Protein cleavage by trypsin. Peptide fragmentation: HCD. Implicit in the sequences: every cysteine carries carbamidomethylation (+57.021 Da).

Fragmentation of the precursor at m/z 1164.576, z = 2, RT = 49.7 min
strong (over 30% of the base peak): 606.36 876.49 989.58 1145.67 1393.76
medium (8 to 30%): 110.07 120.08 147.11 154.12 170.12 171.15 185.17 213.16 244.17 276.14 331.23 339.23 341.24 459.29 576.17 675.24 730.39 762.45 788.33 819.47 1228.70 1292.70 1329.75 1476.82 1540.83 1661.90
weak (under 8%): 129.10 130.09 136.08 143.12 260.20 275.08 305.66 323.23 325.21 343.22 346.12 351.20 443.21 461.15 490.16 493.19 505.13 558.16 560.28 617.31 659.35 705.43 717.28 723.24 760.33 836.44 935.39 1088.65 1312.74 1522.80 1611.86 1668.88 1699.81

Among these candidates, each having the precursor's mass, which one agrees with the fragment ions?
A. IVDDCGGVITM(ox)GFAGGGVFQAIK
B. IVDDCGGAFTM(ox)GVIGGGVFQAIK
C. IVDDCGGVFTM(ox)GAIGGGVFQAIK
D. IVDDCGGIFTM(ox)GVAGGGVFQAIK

IVDDCGGAFTM(ox)GVIGGGVFQAIK (B). Matched b and y ions by option: 14 for A, 22 for B, 15 for C and 14 for D.

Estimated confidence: confident
Annotation:
120.08 imm. F
129.10 y1-H2O
130.09 y1-NH3
147.11 y1
185.17 a2
213.16 b2
260.20 y2
275.08 internal CGG
276.14 internal FQ
331.23 y3
346.12 internal CGGA
443.21 b4
459.29 y4
490.16 internal VDDC
606.36 y5
705.43 y6
717.28 b7
760.33 a8
762.45 y7
788.33 b8
819.47 y8
876.49 y9
935.39 b9
989.58 y10
1088.65 y11
1145.67 y12
1228.70 y13-CH4SO
1292.70 y13
1329.75 y14-CH4SO
1393.76 y14
1476.82 y15-CH4SO
1522.80 y15-H2O
1540.83 y15
1611.86 y16
1661.90 y18-CH4SO
1668.88 y17